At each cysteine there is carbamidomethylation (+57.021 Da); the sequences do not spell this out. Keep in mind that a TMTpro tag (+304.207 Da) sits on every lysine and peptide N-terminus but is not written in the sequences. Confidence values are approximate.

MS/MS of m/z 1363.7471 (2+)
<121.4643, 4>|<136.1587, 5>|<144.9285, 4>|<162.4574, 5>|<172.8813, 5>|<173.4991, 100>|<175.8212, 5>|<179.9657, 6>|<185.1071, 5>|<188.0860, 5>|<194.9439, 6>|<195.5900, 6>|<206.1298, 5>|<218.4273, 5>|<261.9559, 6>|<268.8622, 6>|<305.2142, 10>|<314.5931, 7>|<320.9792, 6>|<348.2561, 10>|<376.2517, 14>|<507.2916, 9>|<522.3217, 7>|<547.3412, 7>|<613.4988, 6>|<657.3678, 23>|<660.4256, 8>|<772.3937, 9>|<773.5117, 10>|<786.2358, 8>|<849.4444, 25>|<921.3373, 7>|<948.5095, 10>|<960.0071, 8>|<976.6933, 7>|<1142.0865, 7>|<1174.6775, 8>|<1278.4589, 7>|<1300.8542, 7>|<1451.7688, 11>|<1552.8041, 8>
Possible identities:
* AMNLDVLLTPMLGPALDLNTPGR | 90%
Monoisotopic mass: 2725.4831 Da | Intensity explained: 33% | Backbone bonds with an ion: 8 of 22 | Source protein: Fatty-acid amide hydrolase 1 (Faah, P97612) | Precursor neutral mass: 2725.480 Da
Annotated peaks:
* 305.2142 = cleaved tag
* 348.2561 = a1
* 376.2517 = b1
* 507.2916 = b2
* 657.3678 = y6
* 772.3937 = y7
* 849.4444 = b5
* 948.5095 = b6
* 1174.6775 = b8
* 1451.7688 = y14
* 1552.8041 = y15

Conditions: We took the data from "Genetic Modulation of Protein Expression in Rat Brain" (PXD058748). Species sampled: Rattus norvegicus. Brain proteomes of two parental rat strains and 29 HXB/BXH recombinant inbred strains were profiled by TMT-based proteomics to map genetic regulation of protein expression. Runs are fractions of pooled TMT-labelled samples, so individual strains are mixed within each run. Conditions of this sample: material: whole brain. The digestion used trypsin. Note that the data were acquired on Orbitrap Fusion with HCD fragmentation.